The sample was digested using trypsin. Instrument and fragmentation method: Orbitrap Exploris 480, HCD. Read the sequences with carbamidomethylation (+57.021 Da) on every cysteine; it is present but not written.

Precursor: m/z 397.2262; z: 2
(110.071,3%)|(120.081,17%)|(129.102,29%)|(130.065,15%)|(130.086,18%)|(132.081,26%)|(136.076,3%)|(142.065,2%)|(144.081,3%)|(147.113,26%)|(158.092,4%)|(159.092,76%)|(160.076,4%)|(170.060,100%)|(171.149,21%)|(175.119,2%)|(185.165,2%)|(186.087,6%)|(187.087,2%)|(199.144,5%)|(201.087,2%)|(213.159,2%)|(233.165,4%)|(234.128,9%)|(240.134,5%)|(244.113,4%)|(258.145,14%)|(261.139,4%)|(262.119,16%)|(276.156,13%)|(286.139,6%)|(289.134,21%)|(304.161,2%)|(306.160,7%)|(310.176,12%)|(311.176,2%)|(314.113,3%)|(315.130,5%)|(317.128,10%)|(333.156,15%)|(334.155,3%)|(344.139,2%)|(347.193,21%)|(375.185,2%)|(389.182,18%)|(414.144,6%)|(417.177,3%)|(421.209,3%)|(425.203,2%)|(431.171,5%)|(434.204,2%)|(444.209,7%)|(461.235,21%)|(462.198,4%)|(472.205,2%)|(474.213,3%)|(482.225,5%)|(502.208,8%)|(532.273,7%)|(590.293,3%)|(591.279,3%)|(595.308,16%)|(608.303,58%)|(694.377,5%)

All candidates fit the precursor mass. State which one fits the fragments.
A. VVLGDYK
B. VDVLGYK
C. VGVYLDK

A, which is VVLGDYK. Matched b and y ions stand at 7 for A, 3 for B and 2 for C.

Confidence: confident
Annotation: 147.113 y1; 310.176 y2; 425.203 y3; 482.225 y4; 595.308 y5; 694.377 y6; 199.144 b2; 129.102 y1-H2O; 130.086 y1-NH3; 171.149 a2; 136.076 Y immonium